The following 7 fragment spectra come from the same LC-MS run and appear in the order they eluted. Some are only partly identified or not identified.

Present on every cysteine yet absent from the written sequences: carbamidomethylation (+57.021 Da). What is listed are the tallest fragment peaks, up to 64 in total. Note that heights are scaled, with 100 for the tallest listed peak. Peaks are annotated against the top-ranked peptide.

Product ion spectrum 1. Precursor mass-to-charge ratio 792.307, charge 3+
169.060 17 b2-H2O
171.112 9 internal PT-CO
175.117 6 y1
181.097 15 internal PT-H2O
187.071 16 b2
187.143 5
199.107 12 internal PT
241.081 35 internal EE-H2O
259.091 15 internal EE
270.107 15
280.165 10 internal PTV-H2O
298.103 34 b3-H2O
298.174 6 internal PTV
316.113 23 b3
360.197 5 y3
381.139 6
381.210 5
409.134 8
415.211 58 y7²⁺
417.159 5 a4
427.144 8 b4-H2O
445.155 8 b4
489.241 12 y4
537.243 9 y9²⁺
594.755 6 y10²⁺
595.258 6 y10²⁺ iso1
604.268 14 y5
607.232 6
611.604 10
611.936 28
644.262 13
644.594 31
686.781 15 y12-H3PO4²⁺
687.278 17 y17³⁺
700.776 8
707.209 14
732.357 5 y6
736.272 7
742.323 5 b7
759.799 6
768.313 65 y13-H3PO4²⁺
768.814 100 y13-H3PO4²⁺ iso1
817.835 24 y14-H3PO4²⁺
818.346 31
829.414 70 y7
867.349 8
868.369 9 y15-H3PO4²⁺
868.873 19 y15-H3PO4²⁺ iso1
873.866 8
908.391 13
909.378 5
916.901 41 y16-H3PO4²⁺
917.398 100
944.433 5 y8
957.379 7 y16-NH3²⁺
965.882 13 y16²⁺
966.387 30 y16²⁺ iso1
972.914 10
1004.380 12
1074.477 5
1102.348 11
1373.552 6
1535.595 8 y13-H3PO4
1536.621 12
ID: EGEEPTVYS(+79.97)DDEDPKDENAR, 98%
Matched intensity: 67% | Neutral mass: 2373.899 Da | Residues whose order the peaks leave open: E1-G2, P5-V7, Y8-D10, N18-A19

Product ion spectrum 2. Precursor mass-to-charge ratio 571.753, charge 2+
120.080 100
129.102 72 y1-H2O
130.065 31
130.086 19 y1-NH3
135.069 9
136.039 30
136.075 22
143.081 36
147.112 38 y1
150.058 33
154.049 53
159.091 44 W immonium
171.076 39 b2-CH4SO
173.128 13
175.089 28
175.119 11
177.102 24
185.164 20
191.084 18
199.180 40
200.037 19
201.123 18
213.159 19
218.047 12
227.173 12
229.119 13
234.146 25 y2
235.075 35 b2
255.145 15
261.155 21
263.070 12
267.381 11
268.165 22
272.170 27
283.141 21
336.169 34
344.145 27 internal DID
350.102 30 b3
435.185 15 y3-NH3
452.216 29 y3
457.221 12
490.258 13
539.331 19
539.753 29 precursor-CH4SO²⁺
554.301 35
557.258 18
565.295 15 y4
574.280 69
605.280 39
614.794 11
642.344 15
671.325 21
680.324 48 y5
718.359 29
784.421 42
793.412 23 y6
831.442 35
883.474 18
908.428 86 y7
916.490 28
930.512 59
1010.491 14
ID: SM(+15.99)DIDLW(+31.99)SK, 90%
Matched intensity: 32% | Neutral mass: 1141.491 Da | Residues whose order the peaks leave open: S1-M2

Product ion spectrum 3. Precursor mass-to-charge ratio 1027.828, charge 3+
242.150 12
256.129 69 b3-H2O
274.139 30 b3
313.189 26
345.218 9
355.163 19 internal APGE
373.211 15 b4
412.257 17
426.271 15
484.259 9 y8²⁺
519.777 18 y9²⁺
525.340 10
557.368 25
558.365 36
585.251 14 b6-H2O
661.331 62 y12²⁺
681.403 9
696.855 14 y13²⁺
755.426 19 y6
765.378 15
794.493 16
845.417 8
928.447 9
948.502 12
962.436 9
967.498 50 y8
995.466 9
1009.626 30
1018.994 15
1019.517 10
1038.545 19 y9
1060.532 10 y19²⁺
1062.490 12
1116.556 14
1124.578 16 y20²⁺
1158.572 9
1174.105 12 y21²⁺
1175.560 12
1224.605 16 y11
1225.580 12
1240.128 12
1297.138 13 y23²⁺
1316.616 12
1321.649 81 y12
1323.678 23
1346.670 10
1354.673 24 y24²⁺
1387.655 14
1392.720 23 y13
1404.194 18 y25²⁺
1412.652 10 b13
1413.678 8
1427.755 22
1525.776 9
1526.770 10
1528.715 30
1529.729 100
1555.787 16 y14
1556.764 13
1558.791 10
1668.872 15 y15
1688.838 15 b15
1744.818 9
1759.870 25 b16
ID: SSVVDDMVQSNHILYAPGEAPDHCVVIK picked at isotope +1, 99%
Matched intensity: 50% | Neutral mass: 3080.462 Da (M+1 peak) | Residues whose order the peaks leave open: S1-V3, D6-M7, S10-I13, G18-E19, P21-D22, H23-K28

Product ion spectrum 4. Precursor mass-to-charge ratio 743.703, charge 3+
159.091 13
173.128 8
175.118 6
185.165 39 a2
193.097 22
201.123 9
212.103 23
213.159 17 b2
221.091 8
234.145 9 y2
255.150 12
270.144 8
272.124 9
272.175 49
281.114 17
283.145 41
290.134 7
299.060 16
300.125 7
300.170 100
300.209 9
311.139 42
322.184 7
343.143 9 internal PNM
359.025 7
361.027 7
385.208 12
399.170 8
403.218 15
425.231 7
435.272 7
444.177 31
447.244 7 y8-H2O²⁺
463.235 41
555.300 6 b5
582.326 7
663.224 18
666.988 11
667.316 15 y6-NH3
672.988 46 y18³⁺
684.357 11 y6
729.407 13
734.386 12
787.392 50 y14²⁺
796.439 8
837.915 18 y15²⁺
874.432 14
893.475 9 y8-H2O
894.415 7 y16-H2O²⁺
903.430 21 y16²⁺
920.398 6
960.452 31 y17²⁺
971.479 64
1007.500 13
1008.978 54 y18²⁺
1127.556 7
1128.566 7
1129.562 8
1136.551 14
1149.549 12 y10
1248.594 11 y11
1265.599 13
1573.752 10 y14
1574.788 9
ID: LVPNMTPEVVSEQVSSYLSK with a sodium ion in place of a proton (+21.982 Da); the site is not settled, 40%
Neutral mass: 2228.087 Da

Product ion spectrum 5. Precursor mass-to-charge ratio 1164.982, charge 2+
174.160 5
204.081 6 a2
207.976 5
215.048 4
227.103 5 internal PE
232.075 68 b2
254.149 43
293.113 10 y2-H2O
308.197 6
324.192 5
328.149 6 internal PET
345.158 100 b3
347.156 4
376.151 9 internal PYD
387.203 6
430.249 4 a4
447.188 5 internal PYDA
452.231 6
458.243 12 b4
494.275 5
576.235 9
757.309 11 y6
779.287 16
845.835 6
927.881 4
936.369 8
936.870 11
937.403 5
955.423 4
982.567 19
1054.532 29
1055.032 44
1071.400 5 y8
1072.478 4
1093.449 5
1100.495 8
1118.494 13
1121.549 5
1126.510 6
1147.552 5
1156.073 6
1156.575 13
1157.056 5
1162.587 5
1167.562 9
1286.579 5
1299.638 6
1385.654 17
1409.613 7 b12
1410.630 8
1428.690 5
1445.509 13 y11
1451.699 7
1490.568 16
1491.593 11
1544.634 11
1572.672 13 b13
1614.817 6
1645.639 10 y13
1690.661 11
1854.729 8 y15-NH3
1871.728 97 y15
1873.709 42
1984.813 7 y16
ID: ACLLPETVNMEEYPYDAEY with a sodium ion in place of a proton (+21.982 Da); the site is not settled, 40%
Neutral mass: 2327.949 Da

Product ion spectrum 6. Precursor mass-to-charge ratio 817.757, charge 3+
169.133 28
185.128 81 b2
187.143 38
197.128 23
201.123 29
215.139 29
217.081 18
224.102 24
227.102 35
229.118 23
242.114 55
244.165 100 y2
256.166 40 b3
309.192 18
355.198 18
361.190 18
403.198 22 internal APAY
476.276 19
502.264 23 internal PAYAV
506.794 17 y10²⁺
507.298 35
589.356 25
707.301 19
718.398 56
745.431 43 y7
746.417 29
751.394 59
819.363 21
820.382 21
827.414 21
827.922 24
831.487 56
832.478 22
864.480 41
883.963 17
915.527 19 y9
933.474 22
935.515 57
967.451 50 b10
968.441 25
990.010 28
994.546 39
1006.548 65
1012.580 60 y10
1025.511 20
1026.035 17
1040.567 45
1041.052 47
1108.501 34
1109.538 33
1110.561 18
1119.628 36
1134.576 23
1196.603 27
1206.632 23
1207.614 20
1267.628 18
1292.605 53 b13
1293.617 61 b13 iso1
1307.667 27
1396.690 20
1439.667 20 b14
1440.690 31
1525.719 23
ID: IAAFADAAVDPIDFPVAPAYAVPK + a sodium ion in place of a proton (+21.982 Da) (site open), 40%
Neutral mass: 2450.249 Da

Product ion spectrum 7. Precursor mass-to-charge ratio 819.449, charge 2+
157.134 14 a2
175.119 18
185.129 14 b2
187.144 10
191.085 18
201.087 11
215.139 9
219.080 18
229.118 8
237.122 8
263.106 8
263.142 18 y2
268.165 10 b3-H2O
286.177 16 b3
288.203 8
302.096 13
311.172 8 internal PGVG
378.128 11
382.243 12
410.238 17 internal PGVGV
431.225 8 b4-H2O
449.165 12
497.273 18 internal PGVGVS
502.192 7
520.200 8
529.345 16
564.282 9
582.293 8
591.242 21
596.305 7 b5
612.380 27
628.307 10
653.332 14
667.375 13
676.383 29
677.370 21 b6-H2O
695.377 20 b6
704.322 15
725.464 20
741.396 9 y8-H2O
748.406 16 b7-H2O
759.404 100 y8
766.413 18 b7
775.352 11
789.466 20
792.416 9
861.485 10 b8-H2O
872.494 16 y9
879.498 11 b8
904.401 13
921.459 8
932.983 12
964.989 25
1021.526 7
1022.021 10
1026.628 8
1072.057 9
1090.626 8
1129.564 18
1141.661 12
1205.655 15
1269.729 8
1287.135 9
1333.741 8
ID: ALTYFVALPGVGVSML, 90%
Matched intensity: 38% | Neutral mass: 1636.883 Da | Peptide ends: one end was not made by the enzyme | Residues whose order the peaks leave open: A1-L2, Y4-F5, P9-S14, M15-L16

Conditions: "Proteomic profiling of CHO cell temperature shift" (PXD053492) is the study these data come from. The analysed material came from Cricetulus griseus. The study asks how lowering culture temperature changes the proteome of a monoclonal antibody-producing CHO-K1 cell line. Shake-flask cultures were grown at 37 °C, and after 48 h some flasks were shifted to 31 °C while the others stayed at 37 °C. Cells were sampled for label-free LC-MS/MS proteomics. Conditions of this sample: strain: CHO-K1 (monoclonal antibody producing); material: cells; medium: SFM-II; treatment: temperature shift to 31 °C. The digest was prepared with trypsin. Measured on Orbitrap Eclipse (HCD).